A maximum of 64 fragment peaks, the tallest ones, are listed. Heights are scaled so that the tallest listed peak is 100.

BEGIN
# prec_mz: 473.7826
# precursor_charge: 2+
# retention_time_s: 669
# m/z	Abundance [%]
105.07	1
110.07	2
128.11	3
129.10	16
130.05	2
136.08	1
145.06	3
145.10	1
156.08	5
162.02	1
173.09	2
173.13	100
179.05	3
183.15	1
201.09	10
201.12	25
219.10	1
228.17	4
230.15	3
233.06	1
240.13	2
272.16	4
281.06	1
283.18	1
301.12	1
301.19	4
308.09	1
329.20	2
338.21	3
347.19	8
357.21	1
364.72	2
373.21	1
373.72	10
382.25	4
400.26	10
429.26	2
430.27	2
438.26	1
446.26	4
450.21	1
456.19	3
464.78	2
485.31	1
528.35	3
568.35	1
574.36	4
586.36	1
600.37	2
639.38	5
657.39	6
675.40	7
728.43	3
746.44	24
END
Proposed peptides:
* SIATKVKEA - 99%
Formula: C41H75N11O14
Theoretical neutral mass: 945.5495 Da
Matched intensity: 80%
Backbone bonds with an ion: 8 of 8
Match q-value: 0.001
Protein match: UDP-glucuronosyltransferase 3A2 (Ugt3a2, Q8JZZ0)
Residues: 515-523
Organism: Mus musculus
Precursor neutral mass: 945.551 Da
Residues the ladder does not order: none
Peaks accounted for:
173.13,a2
201.12,b2
746.44,y7
373.72,y7(2+)
400.26,int(ATKV)
201.09,y2-H2O
347.19,y3
675.40,y6
657.39,y6-H2O
574.36,y5
446.26,y4
272.16,b3
301.19,int(ATK)
228.17,int(KV)
728.43,y7-H2O
230.15,int(TK)
338.21,y6(2+)
173.09,int(AT)
430.27,y8(2+)
600.37,b6
429.26,b8(2+)
364.72,y7-H2O(2+)
464.78,p-H2O(2+)
329.20,y6-H2O(2+)
219.10,y2
373.21,b4
283.18,int(ATK-H2O)
357.21,int(VKE)
485.31,int(KVKE)
145.10,int(AT-CO)

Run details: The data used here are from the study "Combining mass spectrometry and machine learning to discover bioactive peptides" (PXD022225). The biological material was derived from Mus musculus. Recorded for this sample: material: liver; strain: C57BL/KS; genotype: Lepr db/+; health: lean control; time: age 15 weeks. Keep in mind that nobody digested this sample with a protease before measuring it. Fragmentation used: HCD.